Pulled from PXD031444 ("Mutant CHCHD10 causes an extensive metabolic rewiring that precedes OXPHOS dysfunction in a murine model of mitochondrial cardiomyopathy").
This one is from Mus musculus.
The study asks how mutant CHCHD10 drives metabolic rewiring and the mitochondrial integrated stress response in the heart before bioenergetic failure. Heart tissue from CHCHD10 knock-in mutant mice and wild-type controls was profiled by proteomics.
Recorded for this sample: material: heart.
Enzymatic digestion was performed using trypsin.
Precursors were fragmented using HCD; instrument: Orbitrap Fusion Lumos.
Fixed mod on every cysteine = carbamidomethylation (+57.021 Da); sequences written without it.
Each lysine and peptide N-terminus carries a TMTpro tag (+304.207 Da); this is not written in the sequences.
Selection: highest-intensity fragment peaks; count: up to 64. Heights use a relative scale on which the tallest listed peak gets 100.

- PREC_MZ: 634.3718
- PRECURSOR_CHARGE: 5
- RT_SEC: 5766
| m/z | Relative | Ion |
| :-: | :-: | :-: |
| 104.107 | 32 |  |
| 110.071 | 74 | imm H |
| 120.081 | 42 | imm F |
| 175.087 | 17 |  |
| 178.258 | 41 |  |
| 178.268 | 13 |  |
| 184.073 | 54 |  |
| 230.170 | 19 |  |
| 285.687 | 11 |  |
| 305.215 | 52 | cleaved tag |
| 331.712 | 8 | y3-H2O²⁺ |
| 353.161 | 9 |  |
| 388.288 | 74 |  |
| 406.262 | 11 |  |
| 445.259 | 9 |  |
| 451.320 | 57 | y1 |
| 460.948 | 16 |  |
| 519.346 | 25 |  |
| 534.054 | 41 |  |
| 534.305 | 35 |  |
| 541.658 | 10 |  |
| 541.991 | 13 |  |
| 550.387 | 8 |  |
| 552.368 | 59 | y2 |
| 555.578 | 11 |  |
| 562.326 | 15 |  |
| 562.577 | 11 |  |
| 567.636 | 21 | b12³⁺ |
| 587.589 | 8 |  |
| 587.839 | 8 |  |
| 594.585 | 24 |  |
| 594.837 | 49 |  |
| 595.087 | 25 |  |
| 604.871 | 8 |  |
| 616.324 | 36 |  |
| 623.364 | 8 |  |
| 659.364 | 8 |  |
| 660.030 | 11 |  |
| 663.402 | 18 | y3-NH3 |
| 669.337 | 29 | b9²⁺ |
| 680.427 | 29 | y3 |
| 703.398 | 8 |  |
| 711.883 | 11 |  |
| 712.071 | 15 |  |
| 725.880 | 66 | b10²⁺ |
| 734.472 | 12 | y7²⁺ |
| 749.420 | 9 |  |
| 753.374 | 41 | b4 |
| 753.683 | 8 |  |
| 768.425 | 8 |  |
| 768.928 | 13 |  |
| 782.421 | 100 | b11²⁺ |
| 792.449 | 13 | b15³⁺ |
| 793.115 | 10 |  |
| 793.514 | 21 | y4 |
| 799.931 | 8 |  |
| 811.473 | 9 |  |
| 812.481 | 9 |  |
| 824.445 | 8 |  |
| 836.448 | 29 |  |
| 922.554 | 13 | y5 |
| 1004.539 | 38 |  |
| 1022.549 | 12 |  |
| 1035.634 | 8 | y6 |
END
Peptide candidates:
- GFEDDRIEALLHKIEIQTK (0.99)
Modified residues: only the fixed ones; Calculated monoisotopic mass: 3166.8172 Da; Share of listed intensity explained: 44%; Organism: Mus musculus; Observed mass: 3166.823 Da; Stretches of unproven order: G1-D4, D5-A9